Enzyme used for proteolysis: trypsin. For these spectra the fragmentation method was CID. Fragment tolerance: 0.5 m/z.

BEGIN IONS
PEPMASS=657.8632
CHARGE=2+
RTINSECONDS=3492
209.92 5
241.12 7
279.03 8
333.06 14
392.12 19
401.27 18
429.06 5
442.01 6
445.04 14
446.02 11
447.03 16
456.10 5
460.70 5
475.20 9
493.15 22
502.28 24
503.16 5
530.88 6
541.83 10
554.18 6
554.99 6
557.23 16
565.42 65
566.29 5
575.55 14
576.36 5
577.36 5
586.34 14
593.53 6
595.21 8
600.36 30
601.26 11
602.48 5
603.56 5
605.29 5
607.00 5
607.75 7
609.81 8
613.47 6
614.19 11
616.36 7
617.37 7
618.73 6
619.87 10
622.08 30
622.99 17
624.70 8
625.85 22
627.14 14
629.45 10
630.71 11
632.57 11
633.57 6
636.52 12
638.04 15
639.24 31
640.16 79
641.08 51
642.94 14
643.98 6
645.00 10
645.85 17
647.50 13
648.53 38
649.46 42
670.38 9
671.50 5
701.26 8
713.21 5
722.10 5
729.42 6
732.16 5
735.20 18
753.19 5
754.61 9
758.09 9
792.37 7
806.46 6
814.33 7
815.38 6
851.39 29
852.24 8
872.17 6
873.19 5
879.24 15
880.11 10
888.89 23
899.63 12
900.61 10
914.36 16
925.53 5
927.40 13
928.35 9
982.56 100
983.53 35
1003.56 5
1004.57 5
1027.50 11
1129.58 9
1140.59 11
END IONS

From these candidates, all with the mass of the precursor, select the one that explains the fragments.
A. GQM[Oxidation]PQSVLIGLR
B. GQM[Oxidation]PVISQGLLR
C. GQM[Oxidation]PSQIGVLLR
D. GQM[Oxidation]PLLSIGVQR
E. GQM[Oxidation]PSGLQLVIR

GQM[Oxidation]PSQIGVLLR, candidate C.

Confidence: 99%
Fragment ions:
b3: 333.06
y3: 401.27
y5: 557.23
y10(2+): 565.42
b6-H2O: 627.14
y11(2+): 629.45
prec-H2O(2+): 648.53
y6: 670.38
y6+i: 671.50
b9: 914.36
y9: 982.56
y9+i: 983.53
b10: 1027.50
y10: 1129.58
b11: 1140.59